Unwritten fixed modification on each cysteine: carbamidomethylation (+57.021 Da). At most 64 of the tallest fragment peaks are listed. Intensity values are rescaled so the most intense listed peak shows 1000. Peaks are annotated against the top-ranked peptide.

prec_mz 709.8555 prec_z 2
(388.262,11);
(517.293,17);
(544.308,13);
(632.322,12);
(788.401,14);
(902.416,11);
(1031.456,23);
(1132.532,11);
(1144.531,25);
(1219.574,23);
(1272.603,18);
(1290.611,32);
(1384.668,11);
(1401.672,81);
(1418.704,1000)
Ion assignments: y4 = 517.293, b6 = 544.308, y5 = 632.322, b9 = 902.416, b10 = 1031.456, y10 = 1132.532, b11 = 1144.531, y11 = 1219.574, b12 = 1272.603, y12 = 1290.611, p = 1418.704
Putative peptide: KASSGLNEDEIQK - 99%
Mods: none; Elemental formula: C58H99N17O24; Monoisotopic mass: 1417.7049 Da; Explained intensity: 91%; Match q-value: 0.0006; Residues whose order the peaks leave open: S4-L6, N7-E8

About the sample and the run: Digested with trypsin. The peptides were measured on timsTOF Pro.